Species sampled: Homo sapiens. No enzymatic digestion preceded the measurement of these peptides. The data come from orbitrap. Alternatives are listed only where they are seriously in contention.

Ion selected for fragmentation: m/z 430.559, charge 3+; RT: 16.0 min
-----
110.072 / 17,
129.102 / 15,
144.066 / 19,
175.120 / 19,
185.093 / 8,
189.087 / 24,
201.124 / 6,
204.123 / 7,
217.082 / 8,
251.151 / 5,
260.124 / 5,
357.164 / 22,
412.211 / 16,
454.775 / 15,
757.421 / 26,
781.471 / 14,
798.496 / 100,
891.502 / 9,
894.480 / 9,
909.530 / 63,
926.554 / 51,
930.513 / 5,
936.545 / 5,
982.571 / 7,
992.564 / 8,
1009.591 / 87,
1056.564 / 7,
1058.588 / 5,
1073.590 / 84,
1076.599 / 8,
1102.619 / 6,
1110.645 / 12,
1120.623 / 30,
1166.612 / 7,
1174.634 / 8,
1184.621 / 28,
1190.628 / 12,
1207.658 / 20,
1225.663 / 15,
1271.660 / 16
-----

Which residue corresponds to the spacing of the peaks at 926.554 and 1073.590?
Spacing 147.036 -> methionine (M) with oxidation, residue mass 147.035.

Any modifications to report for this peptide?
Yes. What should be reported: oxidation on M3.

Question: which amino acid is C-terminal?
Arginine (R)

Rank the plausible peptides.
* DTM[Oxidation]QPIERKR - 99%

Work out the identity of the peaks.
y1 175.120
y6 798.496
y7 926.554
y8 1073.590
y9 1174.634
b2 217.082
y6-NH3 781.471
y7-NH3 909.530
y7-H2O(2+) 454.775
y8-CH4SO 1009.591
y8-NH3 1056.564
y9-CH4SO 1110.645
a2 189.087